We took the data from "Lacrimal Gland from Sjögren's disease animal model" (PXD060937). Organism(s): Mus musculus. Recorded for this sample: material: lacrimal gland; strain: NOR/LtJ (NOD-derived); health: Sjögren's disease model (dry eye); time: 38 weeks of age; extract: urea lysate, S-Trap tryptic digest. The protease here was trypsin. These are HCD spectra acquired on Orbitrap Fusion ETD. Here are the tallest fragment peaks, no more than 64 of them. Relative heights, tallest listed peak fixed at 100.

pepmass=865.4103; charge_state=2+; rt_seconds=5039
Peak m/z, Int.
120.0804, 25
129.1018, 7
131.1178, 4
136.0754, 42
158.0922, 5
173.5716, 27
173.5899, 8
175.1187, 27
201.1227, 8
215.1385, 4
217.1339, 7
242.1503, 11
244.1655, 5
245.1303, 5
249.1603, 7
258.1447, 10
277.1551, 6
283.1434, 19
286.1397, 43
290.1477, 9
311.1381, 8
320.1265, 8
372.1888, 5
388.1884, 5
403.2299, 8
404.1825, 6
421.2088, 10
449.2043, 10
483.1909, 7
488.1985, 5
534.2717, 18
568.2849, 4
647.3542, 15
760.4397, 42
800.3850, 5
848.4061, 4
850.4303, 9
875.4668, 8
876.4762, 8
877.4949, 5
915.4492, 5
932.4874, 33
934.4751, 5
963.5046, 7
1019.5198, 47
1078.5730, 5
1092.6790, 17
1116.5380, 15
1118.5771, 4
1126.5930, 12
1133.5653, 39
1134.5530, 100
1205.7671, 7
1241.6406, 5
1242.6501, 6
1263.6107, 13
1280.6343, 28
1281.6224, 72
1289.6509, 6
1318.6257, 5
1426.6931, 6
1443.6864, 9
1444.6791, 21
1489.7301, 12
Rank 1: GDIYFN(+0.98)SGDLLMIDR - 80% / GDIYFNSGDLLMIDR selected as M+1 - 15%
Protein: Long-chain fatty acid transport protein 2 (Slc27a2, O35488)
Organism: Mus musculus
Annotation (top candidate): 1134.5530: y10, 1281.6224: y11, 1019.5198: y9, 286.1397: b3, 136.0754: immonium Y, 760.4397: y6, 932.4874: y8, 175.1187: y1, 120.0804: immonium F, 1444.6791: y12, 283.1434: YF-CO internal, 534.2717: y4, 647.3542: y5, 1116.5380: y10-H2O, 1263.6107: y11-H2O, 421.2088: a4, 449.2043: b4, 258.1447: a3, 290.1477: y2, 876.4762: y7+i, 403.2299: y3, 311.1381: YF internal, 875.4668: y7, 249.1603: IY-CO internal, 277.1551: IY internal, 158.0922: y1-NH3, 245.1303: LM internal